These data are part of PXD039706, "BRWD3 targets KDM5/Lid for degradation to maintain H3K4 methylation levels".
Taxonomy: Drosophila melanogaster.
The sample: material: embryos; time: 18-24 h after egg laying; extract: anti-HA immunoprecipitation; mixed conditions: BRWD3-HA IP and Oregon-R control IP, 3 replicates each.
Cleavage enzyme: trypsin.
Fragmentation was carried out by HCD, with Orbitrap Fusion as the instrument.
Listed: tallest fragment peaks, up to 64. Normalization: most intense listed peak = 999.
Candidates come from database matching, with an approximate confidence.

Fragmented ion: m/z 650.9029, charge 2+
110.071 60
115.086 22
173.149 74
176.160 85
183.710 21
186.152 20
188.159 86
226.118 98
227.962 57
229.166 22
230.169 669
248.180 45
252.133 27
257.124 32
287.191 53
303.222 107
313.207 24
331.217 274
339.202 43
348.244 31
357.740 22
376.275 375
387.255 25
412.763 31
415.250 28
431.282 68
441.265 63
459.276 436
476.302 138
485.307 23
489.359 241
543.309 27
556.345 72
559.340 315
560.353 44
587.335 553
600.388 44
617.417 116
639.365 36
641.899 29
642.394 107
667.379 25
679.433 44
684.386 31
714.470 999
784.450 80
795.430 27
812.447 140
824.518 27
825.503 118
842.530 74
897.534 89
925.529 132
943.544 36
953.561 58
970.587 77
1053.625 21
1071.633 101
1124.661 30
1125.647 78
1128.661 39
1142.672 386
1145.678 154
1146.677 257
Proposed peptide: [TMT6plex]-TQQPQLK[TMT6plex] (confidence 99%)
Modified residues: a TMT 6/10/11-plex tag on the N-terminus and a TMT 6/10/11-plex tag on K7
Formula: C52[13C]8H103N13[15N]2O16
Calculated mass: 1299.7916 Da
Matched intensity: 70%
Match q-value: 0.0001
Protein: Short stop, isoform H (shot, A1Z9J3)
Protein's organism: Drosophila melanogaster
Precursor neutral mass: 1299.791 Da
Fragment annotation:
| m/z | ion |
|---|---|
| 226.118 | QP internal |
| 230.169 | tag ion |
| 257.124 | QQ internal |
| 303.222 | a1 |
| 331.217 | b1 |
| 339.202 | PQL internal |
| 357.740 | y4(2+) |
| 376.275 | y1 |
| 431.282 | a2 |
| 441.265 | b2-H2O |
| 459.276 | b2 |
| 489.359 | y2 |
| 559.340 | a3 |
| 587.335 | b3 |
| 600.388 | y3-NH3 |
| 617.417 | y3 |
| 641.899 | p-H2O(2+) |
| 642.394 | p-NH3(2+) |
| 684.386 | b4 |
| 714.470 | y4 |
| 784.450 | a5 |
| 812.447 | b5 |
| 825.503 | y5-NH3 |
| 842.530 | y5 |
| 897.534 | a6 |
| 925.529 | b6 |
| 953.561 | y6-NH3 |
| 970.587 | y6 |